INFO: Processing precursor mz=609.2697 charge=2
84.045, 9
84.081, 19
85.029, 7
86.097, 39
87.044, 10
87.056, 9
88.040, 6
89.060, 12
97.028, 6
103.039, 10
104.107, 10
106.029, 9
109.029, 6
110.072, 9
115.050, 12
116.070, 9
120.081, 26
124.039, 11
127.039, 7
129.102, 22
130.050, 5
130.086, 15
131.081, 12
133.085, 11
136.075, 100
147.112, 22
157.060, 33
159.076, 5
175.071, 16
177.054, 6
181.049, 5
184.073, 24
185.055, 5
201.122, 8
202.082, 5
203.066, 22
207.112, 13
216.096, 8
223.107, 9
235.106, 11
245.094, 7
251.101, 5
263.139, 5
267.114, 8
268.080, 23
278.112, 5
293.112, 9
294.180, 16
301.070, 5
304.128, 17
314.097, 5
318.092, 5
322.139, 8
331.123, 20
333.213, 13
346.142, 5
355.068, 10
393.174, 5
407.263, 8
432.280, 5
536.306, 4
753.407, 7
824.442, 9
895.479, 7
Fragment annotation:
147.112 y(1) +K
294.180 y(2) +F
407.263 y(3) +L
536.306 y(4) +E
203.066 b(2) +SD
318.092 b(3) +D
129.102 y(1)-H2O
130.086 y(1)-NH3
185.055 b(2)-H2O
175.071 a(2)
84.045 Imm-E-H2O
84.081 Imm-K-NH3
86.097 Imm-L/I
87.056 Imm-N
88.040 Imm-D
120.081 Imm-F
136.075 Imm-Y
Plausible peptides:
#1 SDDSNYELFK (confidence 99%)
Precursor mass error: +0.0 ppm
Share of listed intensity explained: 44%
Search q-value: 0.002
Observed mass: 1216.525 Da
Peptide ends: one end was not made by the enzyme
Order taken from the database: S1-D2, S4-Y6

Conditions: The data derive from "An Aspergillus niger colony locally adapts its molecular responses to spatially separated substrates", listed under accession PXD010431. The sample is from Aspergillus niger. Digestion of the proteins employed trypsin. The mass spectrometer used for acquisition was Q Exactive.